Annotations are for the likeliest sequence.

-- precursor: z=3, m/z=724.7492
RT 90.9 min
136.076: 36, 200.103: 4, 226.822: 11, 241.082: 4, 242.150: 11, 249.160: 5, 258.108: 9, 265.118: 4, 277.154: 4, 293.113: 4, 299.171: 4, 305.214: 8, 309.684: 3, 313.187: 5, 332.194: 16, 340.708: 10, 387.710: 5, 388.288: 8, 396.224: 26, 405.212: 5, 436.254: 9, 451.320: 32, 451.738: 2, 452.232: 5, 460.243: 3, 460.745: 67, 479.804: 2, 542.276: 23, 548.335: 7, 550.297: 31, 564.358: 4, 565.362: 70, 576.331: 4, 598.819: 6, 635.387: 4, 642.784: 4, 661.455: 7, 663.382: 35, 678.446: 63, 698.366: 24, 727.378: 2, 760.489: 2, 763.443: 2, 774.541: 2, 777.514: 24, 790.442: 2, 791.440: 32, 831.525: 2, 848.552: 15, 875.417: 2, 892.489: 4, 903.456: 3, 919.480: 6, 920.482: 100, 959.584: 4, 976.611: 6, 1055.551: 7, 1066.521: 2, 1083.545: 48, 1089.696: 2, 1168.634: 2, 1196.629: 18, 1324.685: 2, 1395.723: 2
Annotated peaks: imm Y (136.076); int. QA (200.103); int. LQ (242.150); int. YL-CO (249.160); int. QE (258.108); int. EY-CO (265.118); int. YL (277.154); int. EY (293.113); int. QAV (299.171); cleaved tag (305.214); int. LQA (313.187); int. YLQ (405.212); b1 (436.254); y1 (451.320); y2-NH3 (548.335); b2 (550.297); y2 (565.362); a3 (635.387); b3 (663.382); y3 (678.446); y4-NH3 (760.489); a4 (763.443); y4 (777.514); b4 (791.440); y5-NH3 (831.525); y5 (848.552); a5 (892.489); b5-NH3 (903.456); b5 (920.482); y6-NH3 (959.584); y6 (976.611); a6 (1055.551); b6-NH3 (1066.521); b6 (1083.545); y7 (1089.696); a7 (1168.634); b7 (1196.629); b8 (1324.685); b9 (1395.723)
Best match: (tmtpro)-MNLQEYLQAVINK(tmtpro) (confident)
Mods: a TMTpro tag on the N-terminus and a TMTpro tag on K13 | Calculated mass: 2171.2270 Da | Share of listed intensity explained: 72% | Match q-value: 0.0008 | From protein: Uncharacterized protein (Bd1797, Q6MM47) | Protein positions: 25-37 | Neutral mass: 2171.226 Da | Order not fixed by the main ion series: none

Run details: Digestion protease: trypsin. Tandem mass spectra were obtained on Orbitrap Fusion Lumos.